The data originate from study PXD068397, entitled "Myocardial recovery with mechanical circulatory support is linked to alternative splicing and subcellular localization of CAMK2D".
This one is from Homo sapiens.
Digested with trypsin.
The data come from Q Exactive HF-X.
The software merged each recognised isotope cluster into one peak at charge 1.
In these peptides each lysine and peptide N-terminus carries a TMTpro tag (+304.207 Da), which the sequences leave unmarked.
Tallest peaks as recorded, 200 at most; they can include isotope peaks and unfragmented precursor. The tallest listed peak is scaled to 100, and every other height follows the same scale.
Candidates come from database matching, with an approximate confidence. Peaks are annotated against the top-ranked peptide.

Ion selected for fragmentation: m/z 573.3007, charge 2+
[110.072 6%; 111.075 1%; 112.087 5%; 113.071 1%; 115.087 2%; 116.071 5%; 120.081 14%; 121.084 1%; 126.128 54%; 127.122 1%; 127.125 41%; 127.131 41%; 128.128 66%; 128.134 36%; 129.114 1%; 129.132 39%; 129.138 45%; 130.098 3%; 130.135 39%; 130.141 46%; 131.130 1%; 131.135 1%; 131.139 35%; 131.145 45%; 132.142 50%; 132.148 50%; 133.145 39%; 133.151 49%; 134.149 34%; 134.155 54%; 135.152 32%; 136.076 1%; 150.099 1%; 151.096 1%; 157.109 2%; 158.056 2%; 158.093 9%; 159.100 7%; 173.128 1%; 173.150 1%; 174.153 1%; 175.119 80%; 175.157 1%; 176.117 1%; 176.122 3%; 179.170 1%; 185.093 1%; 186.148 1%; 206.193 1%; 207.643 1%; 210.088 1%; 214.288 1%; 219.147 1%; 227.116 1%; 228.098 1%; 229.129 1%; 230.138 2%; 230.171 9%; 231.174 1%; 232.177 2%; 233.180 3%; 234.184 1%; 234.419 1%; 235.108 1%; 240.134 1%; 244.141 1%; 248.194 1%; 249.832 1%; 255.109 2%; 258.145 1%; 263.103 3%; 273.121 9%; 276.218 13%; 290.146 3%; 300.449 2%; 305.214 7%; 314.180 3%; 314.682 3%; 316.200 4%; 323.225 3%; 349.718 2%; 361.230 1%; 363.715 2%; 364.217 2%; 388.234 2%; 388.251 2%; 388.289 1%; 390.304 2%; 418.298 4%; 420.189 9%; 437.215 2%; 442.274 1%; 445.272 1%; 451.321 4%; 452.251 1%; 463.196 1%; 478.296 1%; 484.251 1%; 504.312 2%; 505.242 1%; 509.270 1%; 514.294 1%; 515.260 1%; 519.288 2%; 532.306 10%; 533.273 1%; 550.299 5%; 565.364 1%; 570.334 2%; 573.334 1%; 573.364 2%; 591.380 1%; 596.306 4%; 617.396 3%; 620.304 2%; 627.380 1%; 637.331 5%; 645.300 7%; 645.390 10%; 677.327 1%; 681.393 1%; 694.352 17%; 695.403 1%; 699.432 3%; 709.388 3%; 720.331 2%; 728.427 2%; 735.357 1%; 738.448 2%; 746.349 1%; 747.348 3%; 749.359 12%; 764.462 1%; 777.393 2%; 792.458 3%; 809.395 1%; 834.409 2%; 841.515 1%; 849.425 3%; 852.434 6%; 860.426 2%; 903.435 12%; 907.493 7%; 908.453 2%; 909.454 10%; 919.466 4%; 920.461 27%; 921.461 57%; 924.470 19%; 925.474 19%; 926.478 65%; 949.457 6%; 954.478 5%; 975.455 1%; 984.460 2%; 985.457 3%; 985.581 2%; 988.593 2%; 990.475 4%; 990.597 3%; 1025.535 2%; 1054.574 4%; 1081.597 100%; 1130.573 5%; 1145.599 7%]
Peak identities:
m/z 175.12: y1
m/z 290.15: y2
m/z 437.22: y3
m/z 550.30: y4
m/z 637.33: y5
m/z 694.35: y6
m/z 452.25: b1
m/z 509.27: b2
m/z 596.31: b3
m/z 709.39: b4
m/z 157.11: y1-H2O
m/z 158.09: y1-NH3
m/z 273.12: y2-NH3
m/z 420.19: y3-NH3
m/z 533.27: y4-NH3
m/z 620.30: y5-NH3
m/z 677.33: y6-NH3
m/z 445.27: b2-CH4SO
m/z 532.31: b3-CH4SO
m/z 645.39: b4-CH4SO
m/z 792.46: b5-CH4SO
m/z 681.39: a4
m/z 1145.60: precursor
m/z 240.13: internal-GSI-H2O
m/z 258.15: internal-GSI
m/z 112.09: imm. R-NH3
m/z 120.08: imm. F
m/z 129.11: imm. R
m/z 305.21: cleaved tag
m/z 126.13: tag reporter
m/z 127.12: tag reporter
m/z 127.13: tag reporter
m/z 127.13: tag reporter
m/z 128.13: tag reporter
m/z 128.13: tag reporter
m/z 129.13: tag reporter
m/z 129.14: tag reporter
m/z 130.14: tag reporter
m/z 130.14: tag reporter
m/z 131.14: tag reporter
m/z 131.14: tag reporter
m/z 131.15: tag reporter
m/z 132.14: tag reporter
m/z 132.15: tag reporter
m/z 133.15: tag reporter
m/z 133.15: tag reporter
m/z 134.15: tag reporter
m/z 134.16: tag reporter
m/z 135.15: tag reporter
m/z 121.08: imm. F isotope
m/z 176.12: y1 isotope
Suggested sequence: M[Oxidation]GSIFDR (confident, 99%)
Modifications: oxidation on M1; Calculated mass: 1144.5871 Da; Error: -0.3 ppm; Cleavages seen: 6 of 6; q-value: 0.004; Protein match: Smoothelin (SMTN, P53814); Organism: Homo sapiens; Measured neutral mass: 1144.587 Da; Order taken from the database: none